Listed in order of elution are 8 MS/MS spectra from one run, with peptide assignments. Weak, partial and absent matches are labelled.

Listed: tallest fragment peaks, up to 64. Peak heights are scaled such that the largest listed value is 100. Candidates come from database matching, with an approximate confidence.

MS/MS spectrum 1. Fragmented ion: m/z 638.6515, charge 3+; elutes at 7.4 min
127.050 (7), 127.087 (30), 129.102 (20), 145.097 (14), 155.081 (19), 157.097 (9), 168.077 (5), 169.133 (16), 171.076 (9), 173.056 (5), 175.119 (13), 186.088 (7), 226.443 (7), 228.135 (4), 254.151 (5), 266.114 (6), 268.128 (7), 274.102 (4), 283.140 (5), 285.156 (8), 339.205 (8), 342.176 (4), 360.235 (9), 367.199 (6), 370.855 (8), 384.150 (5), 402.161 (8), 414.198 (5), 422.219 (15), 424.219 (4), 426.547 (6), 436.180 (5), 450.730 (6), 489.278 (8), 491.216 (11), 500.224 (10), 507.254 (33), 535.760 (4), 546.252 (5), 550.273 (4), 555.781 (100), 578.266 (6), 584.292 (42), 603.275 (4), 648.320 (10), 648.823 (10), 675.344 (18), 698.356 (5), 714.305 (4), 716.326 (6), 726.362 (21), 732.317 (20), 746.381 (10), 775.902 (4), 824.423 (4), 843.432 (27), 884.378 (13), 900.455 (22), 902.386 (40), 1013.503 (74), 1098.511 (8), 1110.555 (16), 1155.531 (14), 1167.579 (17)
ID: unassigned

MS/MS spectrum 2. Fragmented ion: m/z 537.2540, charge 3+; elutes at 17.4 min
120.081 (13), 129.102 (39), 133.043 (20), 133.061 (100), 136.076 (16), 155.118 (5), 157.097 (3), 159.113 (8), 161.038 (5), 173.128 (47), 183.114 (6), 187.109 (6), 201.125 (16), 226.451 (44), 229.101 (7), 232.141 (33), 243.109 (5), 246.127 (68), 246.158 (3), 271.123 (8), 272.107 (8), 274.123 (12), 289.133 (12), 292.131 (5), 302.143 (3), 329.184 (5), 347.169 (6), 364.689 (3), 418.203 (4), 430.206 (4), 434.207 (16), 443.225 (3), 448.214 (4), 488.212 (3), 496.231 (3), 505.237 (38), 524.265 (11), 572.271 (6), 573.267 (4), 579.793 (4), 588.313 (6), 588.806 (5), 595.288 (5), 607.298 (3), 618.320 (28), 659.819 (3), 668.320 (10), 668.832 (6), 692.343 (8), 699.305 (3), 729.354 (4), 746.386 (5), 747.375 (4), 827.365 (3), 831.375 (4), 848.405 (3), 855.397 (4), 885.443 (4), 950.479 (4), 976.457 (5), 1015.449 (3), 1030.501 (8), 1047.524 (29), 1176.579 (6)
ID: C[Carbamidomethyl]IC[Carbamidomethyl]KPGFQLASDGR selected as M+1
How sure: 70%
What each peak is: [(246.127, "a2"), (505.237, "y5"), (232.141, "y2"), (1047.524, "y10"), (618.320, "y6"), (133.043, "a1"), (434.207, "y4"), (120.081, "imm. F"), (274.123, "b2"), (289.133, "int C[Carbamidomethyl]K"), (524.265, "y10++"), (668.320, "y12++"), (1030.501, "y10-NH3"), (347.169, "y3"), (588.313, "y11++"), (746.386, "y7"), (430.206, "int PGFQ"), (729.354, "y7-NH3"), (950.479, "y9"), (579.793, "y11-NH3++"), (488.212, "y5-NH3"), (496.231, "b8++"), (699.305, "b6-NH3"), (659.819, "y12-NH3++"), (364.689, "y7-H2O++")]

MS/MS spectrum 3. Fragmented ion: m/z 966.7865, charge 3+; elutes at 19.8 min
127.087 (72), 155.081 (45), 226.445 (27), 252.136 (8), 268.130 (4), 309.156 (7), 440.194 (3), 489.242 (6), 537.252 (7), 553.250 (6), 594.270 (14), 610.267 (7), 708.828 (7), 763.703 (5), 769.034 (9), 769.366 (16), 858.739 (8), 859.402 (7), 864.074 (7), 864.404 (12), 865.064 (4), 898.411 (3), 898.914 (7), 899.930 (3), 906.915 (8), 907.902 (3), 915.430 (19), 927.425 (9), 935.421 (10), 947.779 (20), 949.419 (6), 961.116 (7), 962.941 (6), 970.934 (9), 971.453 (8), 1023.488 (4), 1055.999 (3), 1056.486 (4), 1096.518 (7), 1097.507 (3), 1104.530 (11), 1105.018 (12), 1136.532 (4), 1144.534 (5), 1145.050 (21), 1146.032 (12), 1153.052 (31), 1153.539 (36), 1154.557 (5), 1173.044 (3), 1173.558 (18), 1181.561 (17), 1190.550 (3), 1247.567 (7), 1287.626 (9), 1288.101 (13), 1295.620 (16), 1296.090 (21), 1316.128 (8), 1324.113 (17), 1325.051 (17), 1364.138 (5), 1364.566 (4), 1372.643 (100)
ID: GPPGPMGPPGLAGPP[Oxidation]GESGREGAP[Oxidation]GAEGSP[Oxidation]GR
How sure: 20%
Not ruled out: GPPGPMGPP[Oxidation]GLAGPPGESGREGAP[Oxidation]GAEGSP[Oxidation]GR [10%]
Positional isomers that this scan does not fully resolve.
What each peak is under the best match: [(1372.643, "y30++"), (127.087, "a2"), (155.081, "b2"), (1153.052, "y25++"), (947.779, "y31+++"), (915.430, "y30+++"), (1324.113, "y29++"), (1181.561, "y26++"), (1295.620, "y28++"), (594.270, "b7"), (1104.530, "y24++"), (935.421, "y20++"), (970.934, "y21++"), (906.915, "y19++"), (252.136, "b3"), (537.252, "b6"), (309.156, "b4"), (1096.518, "b25-H2O++"), (859.402, "y9"), (961.116, "prec-NH3+++"), (708.828, "y15++"), (489.242, "y5"), (1364.138, "y30-NH3++"), (1144.534, "y25-NH3++"), (268.130, "int GPP[Oxidation]"), (1055.999, "y23++"), (1173.044, "y26-NH3++"), (898.411, "y19-NH3++")]

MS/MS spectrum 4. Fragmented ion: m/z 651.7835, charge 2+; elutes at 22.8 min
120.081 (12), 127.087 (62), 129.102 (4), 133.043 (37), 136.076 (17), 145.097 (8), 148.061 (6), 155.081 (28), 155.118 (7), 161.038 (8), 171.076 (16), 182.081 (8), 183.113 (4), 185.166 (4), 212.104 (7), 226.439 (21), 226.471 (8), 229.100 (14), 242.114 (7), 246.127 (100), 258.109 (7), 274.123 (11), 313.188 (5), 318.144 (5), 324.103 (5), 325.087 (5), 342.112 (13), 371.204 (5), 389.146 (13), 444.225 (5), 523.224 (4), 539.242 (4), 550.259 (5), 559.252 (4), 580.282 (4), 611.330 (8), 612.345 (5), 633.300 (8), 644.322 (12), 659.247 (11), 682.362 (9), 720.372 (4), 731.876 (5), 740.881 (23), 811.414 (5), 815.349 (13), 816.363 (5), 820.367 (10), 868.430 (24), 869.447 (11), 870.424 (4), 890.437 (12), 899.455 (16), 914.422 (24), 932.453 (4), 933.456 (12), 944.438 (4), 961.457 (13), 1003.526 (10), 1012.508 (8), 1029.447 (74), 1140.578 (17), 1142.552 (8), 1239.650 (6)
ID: C[Carbamidomethyl]IDVRPGYC[Carbamidomethyl]Y
How sure: 99%
Modifications: carbamidomethylation on C1 and carbamidomethylation on C9
Calculated monoisotopic mass: 1301.5533 Da
What each peak is: [(246.127, "a2"), (1029.447, "y8"), (127.087, "int PG-CO"), (133.043, "a1"), (155.081, "int PG"), (914.422, "y7"), (136.076, "imm. Y"), (815.349, "y6"), (342.112, "y2"), (389.146, "b3"), (961.457, "b8"), (644.322, "b5"), (933.456, "a8"), (659.247, "y5"), (274.123, "b2"), (182.081, "y1"), (371.204, "int DVR"), (318.144, "int PGY"), (324.103, "y2-H2O"), (944.438, "b8-NH3")]

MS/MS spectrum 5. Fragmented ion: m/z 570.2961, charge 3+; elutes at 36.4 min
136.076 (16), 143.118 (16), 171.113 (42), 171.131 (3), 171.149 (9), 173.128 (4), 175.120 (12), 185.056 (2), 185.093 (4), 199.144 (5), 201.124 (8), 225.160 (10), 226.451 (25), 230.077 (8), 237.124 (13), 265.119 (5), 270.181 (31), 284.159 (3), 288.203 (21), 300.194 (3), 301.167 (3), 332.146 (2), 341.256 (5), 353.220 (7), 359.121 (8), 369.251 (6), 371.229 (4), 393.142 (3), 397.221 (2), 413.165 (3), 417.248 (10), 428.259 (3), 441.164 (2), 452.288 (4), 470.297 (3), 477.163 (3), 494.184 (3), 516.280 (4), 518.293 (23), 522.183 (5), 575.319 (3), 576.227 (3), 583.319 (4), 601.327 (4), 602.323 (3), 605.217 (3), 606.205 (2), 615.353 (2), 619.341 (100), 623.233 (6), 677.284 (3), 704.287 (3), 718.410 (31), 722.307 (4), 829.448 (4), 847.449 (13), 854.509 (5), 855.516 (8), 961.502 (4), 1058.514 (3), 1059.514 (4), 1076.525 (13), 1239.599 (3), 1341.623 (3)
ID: VAVVTYN[Deamidated]NEVTTEIR
How sure: 90%
Not ruled out: VAVVTYNN[Deamidated]EVTTEIR [10%]
Positional isomers that this scan does not fully resolve.
Modifications: deamidation on N7
Calculated monoisotopic mass: 1707.8679 Da
What each peak is under the best match: [(619.341, "y5"), (171.113, "b2"), (718.410, "y6"), (270.181, "b3"), (518.293, "y4"), (288.203, "y2"), (143.118, "a2"), (136.076, "imm. Y"), (237.124, "int TY-CO"), (1076.525, "y9"), (847.449, "y7"), (175.120, "y1"), (417.248, "y3"), (171.149, "int VV-CO"), (230.077, "int N[Deamidated]N"), (359.121, "int N[Deamidated]NE"), (201.124, "int VT"), (369.251, "b4"), (265.119, "int TY"), (199.144, "int VV"), (522.183, "int YN[Deamidated]NE"), (341.256, "a4"), (371.229, "int AVVT"), (452.288, "b5-H2O"), (961.502, "y8"), (601.327, "y5-H2O"), (173.128, "int VT-CO"), (829.448, "y7-H2O"), (300.194, "int VVT"), (393.142, "int YN[Deamidated]N"), (470.297, "b5"), (1058.514, "y9-H2O"), (301.167, "y5-H2O++"), (1239.599, "y10"), (602.323, "y5-NH3"), (615.353, "b6-H2O"), (332.146, "int TTE")]

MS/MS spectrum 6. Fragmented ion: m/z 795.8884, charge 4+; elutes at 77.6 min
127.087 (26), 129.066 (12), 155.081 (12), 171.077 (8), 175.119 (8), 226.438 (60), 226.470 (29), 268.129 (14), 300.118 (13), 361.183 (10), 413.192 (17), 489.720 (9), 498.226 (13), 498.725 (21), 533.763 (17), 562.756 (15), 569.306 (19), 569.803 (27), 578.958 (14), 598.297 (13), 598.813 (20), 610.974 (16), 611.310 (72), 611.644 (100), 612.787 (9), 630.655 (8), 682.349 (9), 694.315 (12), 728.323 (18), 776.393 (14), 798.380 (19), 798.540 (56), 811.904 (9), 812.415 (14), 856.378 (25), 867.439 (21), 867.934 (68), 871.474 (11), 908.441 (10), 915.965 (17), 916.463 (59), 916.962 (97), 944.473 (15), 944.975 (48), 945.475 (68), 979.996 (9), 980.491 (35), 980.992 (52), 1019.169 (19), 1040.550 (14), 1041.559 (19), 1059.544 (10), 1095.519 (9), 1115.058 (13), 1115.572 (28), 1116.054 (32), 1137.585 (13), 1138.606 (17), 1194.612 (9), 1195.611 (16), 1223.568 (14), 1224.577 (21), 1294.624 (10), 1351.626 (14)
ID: GAP[Oxidation]GEKGEGGPP[Oxidation]GVAGPP[Oxidation]GGSGPAGPP[Oxidation]GPQGVKGER
How sure: 30%
What each peak is: [(980.491, "y33+++"), (856.378, "b10"), (867.439, "y19++"), (569.306, "y11++"), (915.965, "y20++"), (610.974, "y20+++"), (944.473, "y21++"), (1040.550, "y10"), (1137.585, "y11"), (129.066, "b2"), (361.183, "y3"), (1194.612, "y12"), (979.996, "y22++"), (175.119, "y1")]

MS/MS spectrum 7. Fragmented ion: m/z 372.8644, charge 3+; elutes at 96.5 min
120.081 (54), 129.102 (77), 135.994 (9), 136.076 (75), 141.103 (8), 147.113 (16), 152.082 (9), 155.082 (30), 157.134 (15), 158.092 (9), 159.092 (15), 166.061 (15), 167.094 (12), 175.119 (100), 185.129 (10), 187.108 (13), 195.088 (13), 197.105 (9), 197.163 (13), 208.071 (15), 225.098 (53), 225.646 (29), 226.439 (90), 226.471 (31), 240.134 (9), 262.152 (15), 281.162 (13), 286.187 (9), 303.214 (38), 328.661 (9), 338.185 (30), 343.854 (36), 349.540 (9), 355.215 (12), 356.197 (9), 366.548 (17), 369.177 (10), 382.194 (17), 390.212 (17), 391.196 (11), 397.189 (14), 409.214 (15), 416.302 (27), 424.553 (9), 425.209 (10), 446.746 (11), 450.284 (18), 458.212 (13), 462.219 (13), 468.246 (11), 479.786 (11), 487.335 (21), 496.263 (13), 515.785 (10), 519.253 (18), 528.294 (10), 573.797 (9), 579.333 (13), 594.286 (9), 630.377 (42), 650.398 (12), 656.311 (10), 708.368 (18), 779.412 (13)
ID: SHLAEEFKR
How sure: 99%
Modifications: none
Calculated monoisotopic mass: 1115.5724 Da
What each peak is: [(175.119, "y1"), (120.081, "imm. F"), (225.098, "b2"), (303.214, "y2"), (343.854, "y8+++"), (338.185, "b3"), (225.646, "y3++"), (450.284, "y3"), (708.368, "y5"), (390.212, "y6++"), (409.214, "b4"), (281.162, "y4-H2O++"), (779.412, "y6"), (579.333, "y4"), (446.746, "y7++"), (197.105, "a2"), (158.092, "y1-NH3"), (286.187, "y2-NH3")]

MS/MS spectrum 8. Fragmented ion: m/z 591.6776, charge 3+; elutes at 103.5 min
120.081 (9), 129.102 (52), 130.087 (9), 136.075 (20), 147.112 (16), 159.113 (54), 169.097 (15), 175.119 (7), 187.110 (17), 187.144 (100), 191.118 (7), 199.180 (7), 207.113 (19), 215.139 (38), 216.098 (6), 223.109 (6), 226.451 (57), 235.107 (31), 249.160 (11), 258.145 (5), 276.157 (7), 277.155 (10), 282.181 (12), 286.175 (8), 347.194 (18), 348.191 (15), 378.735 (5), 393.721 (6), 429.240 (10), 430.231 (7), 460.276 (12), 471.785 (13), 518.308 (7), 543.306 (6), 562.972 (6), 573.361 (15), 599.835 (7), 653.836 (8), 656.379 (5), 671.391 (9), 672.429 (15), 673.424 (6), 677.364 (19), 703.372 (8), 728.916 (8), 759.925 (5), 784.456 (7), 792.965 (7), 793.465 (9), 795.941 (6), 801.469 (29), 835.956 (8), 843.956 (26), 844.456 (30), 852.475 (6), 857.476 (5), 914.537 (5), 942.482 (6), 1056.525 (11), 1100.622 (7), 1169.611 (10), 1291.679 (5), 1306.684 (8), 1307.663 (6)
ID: SVKDLKDAIEVLIAEK selected as M+2
How sure: 90%
Modifications: none
Calculated monoisotopic mass: 1770.0139 Da
What each peak is: [(159.113, "a2"), (129.102, "y1-H2O"), (801.469, "y7"), (347.194, "y3"), (187.110, "b2"), (147.112, "y1"), (672.429, "y6"), (169.097, "b2-H2O"), (573.361, "y5"), (460.276, "y4"), (429.240, "b8++"), (793.465, "y14++ M+1"), (130.087, "y1-NH3"), (728.916, "y13++"), (792.965, "y14++"), (276.157, "y2"), (784.456, "y7-NH3"), (430.231, "b4"), (1100.622, "y10"), (599.835, "b11++"), (393.721, "b7++"), (543.306, "b5"), (656.379, "b12++"), (857.476, "b8"), (258.145, "y2-H2O")]

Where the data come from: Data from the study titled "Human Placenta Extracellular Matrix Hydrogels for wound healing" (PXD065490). Sample origin: Homo sapiens. Placental ECM proteins extracted, trypsin digested, C18 desalted; label-free reverse-phase nanoLC (Vanquish Neo) on Orbitrap Exploris 480 with FAIMS Pro. The sample: material: decellularized placental extracellular matrix. Digestion was done with trypsin. Mass spectrometer: Orbitrap Exploris 480.